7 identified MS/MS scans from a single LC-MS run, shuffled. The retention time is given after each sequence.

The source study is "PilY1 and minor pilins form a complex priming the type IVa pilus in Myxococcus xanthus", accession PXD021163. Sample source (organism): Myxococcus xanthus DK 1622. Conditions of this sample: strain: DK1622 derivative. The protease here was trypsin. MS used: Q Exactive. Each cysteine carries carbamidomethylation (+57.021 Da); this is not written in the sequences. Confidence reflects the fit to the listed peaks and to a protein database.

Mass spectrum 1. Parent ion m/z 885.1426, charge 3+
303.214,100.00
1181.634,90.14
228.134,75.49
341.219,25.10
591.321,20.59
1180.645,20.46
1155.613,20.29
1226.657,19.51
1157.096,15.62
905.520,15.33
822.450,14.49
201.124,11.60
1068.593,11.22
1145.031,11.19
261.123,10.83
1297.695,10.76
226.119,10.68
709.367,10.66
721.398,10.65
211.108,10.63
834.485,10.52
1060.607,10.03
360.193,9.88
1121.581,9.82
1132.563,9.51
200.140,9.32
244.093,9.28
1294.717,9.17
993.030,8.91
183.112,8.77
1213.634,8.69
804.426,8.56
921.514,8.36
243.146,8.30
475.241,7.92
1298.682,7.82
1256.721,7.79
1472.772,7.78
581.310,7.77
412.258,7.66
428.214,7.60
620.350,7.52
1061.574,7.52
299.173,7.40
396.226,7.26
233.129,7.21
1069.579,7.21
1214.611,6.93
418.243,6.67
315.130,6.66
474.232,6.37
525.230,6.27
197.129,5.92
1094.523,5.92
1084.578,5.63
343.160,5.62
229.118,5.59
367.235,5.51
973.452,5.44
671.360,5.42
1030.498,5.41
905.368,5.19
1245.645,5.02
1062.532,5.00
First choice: INLAEQGYDLNKIPYVIQYN(+0.98)KR
Assignment confidence: 99%
Runners-up: none
Marked peaks: y2 at 303.214, y3 at 418.243, y4 at 581.310, y5 at 709.367, y6 at 822.450, y7 at 921.514, y8 at 1084.578, y9 at 1181.634, y9(2+) at 591.321, y10 at 1294.717, y16(2+) at 993.030, y18(2+) at 1121.581, y19(2+) at 1157.096, y20(2+) at 1213.634, b2 at 228.134, b3 at 341.219, b4 at 412.258, b13 at 1472.772, b2-NH3 at 211.108, a2 at 200.140, int(DL-CO) at 201.124, int(DL) at 229.118, int(PY-CO) at 233.129, int(NK) at 243.146, int(PY) at 261.123, int(NLA) at 299.173, int(EQG) at 315.130, int(DLN) at 343.160, int(PYV) at 360.193, int(NLAE) at 428.214
Recorded at 76.0 min

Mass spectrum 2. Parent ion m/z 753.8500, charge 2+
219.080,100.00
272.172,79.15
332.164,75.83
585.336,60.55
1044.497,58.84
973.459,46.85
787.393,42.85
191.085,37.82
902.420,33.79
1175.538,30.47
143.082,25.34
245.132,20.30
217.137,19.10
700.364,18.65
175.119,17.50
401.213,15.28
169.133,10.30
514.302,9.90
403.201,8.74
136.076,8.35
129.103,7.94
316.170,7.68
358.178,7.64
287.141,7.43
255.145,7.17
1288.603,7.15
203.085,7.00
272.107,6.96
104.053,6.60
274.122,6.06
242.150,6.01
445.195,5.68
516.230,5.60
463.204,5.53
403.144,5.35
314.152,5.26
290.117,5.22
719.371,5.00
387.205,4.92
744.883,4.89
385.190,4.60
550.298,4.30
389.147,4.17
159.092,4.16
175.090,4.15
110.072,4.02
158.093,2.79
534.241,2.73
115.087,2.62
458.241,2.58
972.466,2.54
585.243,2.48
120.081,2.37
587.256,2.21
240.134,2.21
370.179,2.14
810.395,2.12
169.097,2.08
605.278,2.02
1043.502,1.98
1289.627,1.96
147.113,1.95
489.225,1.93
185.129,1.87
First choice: SMLMAADSN(+0.98)AIEPR
Assignment confidence: 99%
Runners-up: none
Marked peaks: y1 at 175.119, y2 at 272.172, y3 at 401.213, y4 at 514.302, y5 at 585.336, y6 at 700.364, y7 at 787.393, y8 at 902.420, y9 at 973.459, y10 at 1044.497, y11 at 1175.538, b2 at 219.080, b3 at 332.164, b4 at 463.204, b5 at 534.241, b6 at 605.278, y1-NH3 at 158.093, y2-NH3 at 255.145, b3-H2O at 314.152, b4-H2O at 445.195, b5-H2O at 516.230, a2 at 191.085, int(AA-CO) at 115.087, int(AA) at 143.082, int(MA-CO) at 175.090, int(AI) at 185.129, int(MA) at 203.085, int(ML-CO) at 217.137, int(ML) at 245.132, int(MAA) at 274.122, int(LMA) at 316.170, int(LMAA) at 387.205, int(MAAD) at 389.147, immonium M at 104.053
Recorded at 50.5 min

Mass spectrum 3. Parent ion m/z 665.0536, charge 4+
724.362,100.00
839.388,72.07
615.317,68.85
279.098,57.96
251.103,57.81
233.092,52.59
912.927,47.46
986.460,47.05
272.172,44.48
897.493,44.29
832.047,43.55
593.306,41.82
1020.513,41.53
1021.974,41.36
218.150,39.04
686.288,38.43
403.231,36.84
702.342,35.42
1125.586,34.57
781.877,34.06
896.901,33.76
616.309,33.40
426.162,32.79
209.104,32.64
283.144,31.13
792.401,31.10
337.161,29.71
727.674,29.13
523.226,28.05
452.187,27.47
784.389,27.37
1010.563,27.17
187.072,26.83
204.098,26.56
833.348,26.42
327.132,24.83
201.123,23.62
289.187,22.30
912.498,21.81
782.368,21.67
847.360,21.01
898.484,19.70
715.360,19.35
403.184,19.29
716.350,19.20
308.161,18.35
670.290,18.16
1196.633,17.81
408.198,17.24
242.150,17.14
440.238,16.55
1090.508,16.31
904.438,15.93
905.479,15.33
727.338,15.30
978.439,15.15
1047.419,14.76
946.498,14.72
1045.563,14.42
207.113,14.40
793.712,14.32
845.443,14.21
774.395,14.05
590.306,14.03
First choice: YDAQHAFFN(+0.98)DTRPEVYSPDNAAK
Assignment confidence: 98%
Runners-up: none
Marked peaks: y2 at 218.150, y3 at 289.187, y4 at 403.231, y6 at 615.317, y6(2+) at 308.161, y7 at 702.342, y13(2+) at 724.362, y14(2+) at 781.877, y15(2+) at 839.388, y16(2+) at 912.927, y17(2+) at 986.460, y18(2+) at 1021.974, y19(2+) at 1090.508, y19(3+) at 727.338, y21(3+) at 793.712, y22(3+) at 832.047, b2 at 279.098, b6 at 686.288, b7 at 833.348, b14(2+) at 847.360, b15(2+) at 896.901, b16(2+) at 978.439, y2-NH3 at 201.123, y13-H2O(2+) at 715.360, a2 at 251.103, int(DA) at 187.072, int(HA) at 209.104, int(PDN) at 327.132, int(AQH) at 337.161, int(AQHA) at 408.198, int(DAQH) at 452.187, y19(3+) M+1 at 727.674
Recorded at 52.1 min

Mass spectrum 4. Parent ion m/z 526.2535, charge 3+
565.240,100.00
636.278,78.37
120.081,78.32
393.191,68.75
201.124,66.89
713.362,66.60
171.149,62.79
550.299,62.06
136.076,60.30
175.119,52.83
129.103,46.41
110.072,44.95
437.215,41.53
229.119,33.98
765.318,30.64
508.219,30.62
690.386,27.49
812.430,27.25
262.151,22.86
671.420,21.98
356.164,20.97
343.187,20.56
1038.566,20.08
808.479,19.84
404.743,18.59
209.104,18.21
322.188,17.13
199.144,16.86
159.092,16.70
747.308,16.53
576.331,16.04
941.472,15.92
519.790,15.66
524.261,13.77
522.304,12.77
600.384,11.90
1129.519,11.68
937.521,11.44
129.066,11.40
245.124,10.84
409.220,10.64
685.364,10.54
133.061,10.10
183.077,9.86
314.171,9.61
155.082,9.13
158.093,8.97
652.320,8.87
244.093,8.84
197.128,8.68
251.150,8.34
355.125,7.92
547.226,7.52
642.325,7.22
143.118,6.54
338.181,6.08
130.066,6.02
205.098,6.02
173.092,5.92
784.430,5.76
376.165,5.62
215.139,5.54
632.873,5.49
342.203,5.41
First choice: DIAHLYVEAGDMSR
Assignment confidence: 99%
Runners-up: none
Marked peaks: y1 at 175.119, y2 at 262.151, y3 at 393.191, y4 at 508.219, y5 at 565.240, y6 at 636.278, y7 at 765.318, b2 at 229.119, b4 at 437.215, b5 at 550.299, b6 at 713.362, b7 at 812.430, b8 at 941.472, y1-NH3 at 158.093, y2-NH3 at 245.124, y3-NH3 at 376.165, y5-H2O at 547.226, y7-H2O at 747.308, a2 at 201.124, a4 at 409.220, a5 at 522.304, a6 at 685.364, int(AG) at 129.066, int(AH) at 209.104, int(AGD) at 244.093, int(HL) at 251.150, int(IAH) at 322.188, immonium H at 110.072, immonium Y at 136.076
Recorded at 58.3 min

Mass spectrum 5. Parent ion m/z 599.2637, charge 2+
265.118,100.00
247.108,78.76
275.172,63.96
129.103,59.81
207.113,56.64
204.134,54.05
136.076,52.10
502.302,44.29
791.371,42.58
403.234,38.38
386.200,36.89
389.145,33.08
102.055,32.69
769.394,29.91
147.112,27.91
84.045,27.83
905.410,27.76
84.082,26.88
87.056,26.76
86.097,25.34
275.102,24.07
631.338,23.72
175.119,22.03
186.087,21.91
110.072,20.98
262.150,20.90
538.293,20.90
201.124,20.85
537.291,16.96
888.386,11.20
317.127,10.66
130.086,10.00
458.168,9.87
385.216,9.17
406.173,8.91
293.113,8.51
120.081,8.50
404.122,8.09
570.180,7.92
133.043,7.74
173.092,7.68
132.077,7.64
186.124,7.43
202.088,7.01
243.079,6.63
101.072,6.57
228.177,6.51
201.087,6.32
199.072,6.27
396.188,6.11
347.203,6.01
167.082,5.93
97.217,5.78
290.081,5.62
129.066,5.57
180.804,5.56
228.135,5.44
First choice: EYNCEVQAGK
Assignment confidence: 99%
Runners-up: none
Marked peaks: y1 at 147.112, y2 at 204.134, y3 at 275.172, y4 at 403.234, y5 at 502.302, y6 at 631.338, y7 at 791.371, y7(2+) at 396.188, y8 at 905.410, b2 at 293.113, y1-H2O at 129.103, y1-NH3 at 130.086, y2-H2O at 186.124, y4-H2O at 385.216, y4-NH3 at 386.200, y8-NH3 at 888.386, b2-H2O at 275.102, b3-H2O at 389.145, a1 at 102.055, a2 at 265.118, int(AG) at 129.066, int(VQ) at 228.135, int(CE) at 290.081, int(NCE) at 404.122, immonium E-H2O at 84.045, immonium K-NH3 at 84.082, immonium N at 87.056, immonium Q at 101.072, immonium C(cam) at 133.043, immonium Y at 136.076
Recorded at 12.3 min

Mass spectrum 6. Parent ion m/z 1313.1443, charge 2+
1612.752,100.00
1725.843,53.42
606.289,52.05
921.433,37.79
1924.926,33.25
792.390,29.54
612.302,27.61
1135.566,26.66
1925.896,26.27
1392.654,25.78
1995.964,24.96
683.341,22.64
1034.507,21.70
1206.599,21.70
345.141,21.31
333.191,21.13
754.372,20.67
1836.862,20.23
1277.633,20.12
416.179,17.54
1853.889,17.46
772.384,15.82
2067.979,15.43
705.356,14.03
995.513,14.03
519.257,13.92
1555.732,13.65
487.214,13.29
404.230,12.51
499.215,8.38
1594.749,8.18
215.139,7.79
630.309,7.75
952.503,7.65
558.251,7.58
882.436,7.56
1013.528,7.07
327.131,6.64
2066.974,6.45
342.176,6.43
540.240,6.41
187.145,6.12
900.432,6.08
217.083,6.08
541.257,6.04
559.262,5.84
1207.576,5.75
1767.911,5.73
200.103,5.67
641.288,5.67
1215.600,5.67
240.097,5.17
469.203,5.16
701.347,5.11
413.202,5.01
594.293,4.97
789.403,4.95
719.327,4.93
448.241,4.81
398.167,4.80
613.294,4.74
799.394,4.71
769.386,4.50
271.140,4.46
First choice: TISEQAAAQLGYDAATIESVSN(+0.98)AWK
Assignment confidence: 99%
Runners-up: none
Marked peaks: y2 at 333.191, y3 at 404.230, y4 at 519.257, y5 at 606.289, y6 at 705.356, y7 at 792.390, y8 at 921.433, y9 at 1034.507, y10 at 1135.566, y11 at 1206.599, y12 at 1277.633, y13 at 1392.654, y14 at 1555.732, y15 at 1612.752, y16 at 1725.843, y17 at 1853.889, y18 at 1924.926, y19 at 1995.964, b2 at 215.139, b6 at 630.309, b7 at 701.347, b8 at 772.384, b9 at 900.432, b10 at 1013.528, y15-H2O at 1594.749, y17-NH3 at 1836.862, b4-H2O at 413.202, b5-H2O at 541.257, b6-H2O at 612.302, b7-H2O at 683.341, b8-H2O at 754.372, b9-H2O at 882.436, b10-H2O at 995.513, b12-H2O at 1215.600, a2 at 187.145, int(QA) at 200.103, int(SE) at 217.083, int(QAA) at 271.140, int(SEQ-H2O) at 327.131, int(QAAA) at 342.176, int(SEQ) at 345.141, int(SEQA) at 416.179
Recorded at 102.8 min

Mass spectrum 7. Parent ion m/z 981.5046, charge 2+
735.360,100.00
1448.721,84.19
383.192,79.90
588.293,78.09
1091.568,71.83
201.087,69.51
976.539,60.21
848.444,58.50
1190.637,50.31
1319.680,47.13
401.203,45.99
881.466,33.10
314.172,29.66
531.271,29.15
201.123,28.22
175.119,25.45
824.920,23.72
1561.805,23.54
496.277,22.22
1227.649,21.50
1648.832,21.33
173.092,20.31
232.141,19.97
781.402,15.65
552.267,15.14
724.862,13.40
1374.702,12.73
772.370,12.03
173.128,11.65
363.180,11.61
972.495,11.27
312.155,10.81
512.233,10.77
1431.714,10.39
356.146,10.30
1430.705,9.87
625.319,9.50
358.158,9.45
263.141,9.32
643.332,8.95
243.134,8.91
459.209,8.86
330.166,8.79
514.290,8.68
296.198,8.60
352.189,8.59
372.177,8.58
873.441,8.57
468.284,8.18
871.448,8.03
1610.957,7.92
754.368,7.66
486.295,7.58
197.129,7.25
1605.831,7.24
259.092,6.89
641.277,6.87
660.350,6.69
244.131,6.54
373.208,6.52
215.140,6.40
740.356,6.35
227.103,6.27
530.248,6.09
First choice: AELSIEEVDKIFGPAMGR
Assignment confidence: 99%
Runners-up: none
Marked peaks: y1 at 175.119, y2 at 232.141, y3 at 363.180, y5 at 531.271, y6 at 588.293, y7 at 735.360, y8 at 848.444, y9 at 976.539, y10 at 1091.568, y11 at 1190.637, y12 at 1319.680, y13 at 1448.721, y13(2+) at 724.862, y14 at 1561.805, y14(2+) at 781.402, y15 at 1648.832, y15(2+) at 824.920, y16(2+) at 881.466, b2 at 201.087, b3 at 314.172, b4 at 401.203, b5 at 514.290, b6 at 643.332, b7 at 772.370, b8 at 871.448, b11 at 1227.649, y13-H2O at 1430.705, b4-H2O at 383.192, b5-H2O at 496.277, b6-H2O at 625.319, b7-H2O at 754.368, a2 at 173.092, a4 at 373.208, a5 at 486.295, precursor-H2O(2+) at 972.495, int(LS-CO) at 173.128, int(LS) at 201.123, int(EL-CO) at 215.140, int(EL) at 243.134, int(DK) at 244.131, int(EE) at 259.092, int(ELS-H2O) at 312.155, int(ELS) at 330.166, int(EEV) at 358.158, int(IEE) at 372.177, int(SIEE) at 459.209, y13-H2O M+1 at 1431.714
Recorded at 92.4 min